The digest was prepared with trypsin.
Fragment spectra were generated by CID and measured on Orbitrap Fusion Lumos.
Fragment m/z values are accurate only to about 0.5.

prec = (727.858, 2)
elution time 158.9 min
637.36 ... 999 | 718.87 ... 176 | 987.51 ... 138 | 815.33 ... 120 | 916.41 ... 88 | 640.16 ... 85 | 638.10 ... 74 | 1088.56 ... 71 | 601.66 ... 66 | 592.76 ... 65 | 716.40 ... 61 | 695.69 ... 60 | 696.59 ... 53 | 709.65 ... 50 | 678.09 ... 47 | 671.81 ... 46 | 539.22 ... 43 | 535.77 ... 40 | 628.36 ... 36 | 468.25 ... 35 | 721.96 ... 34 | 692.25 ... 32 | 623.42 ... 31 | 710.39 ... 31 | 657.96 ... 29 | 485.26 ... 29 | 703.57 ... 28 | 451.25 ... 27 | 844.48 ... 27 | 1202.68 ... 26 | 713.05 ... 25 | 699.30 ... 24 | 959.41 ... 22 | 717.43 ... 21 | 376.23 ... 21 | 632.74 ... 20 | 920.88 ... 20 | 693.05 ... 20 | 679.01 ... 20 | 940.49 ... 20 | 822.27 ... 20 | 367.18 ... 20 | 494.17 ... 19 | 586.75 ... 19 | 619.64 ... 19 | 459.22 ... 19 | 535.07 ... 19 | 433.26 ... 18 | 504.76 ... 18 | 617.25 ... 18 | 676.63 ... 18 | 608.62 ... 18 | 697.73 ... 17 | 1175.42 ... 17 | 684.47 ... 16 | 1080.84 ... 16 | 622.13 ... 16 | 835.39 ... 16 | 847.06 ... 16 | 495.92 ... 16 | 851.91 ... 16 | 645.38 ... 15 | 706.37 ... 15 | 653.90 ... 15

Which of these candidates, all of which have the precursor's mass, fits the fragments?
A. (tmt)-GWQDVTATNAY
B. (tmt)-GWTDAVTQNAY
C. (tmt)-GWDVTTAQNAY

A
Matching the b and y ions to the spectrum gives 11 for A, 4 for B and 3 for C.

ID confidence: 0.99
Peak identities: 367.18 y3; 451.25 y4-NH3; 468.25 y4; 539.22 y5; 640.16 y6; 699.30 b4-NH3; 716.40 b4; 717.43 b4 M+1; 718.87 p-H2O++; 815.33 b5; 916.41 b6; 987.51 b7; 1088.56 b8; 1202.68 b9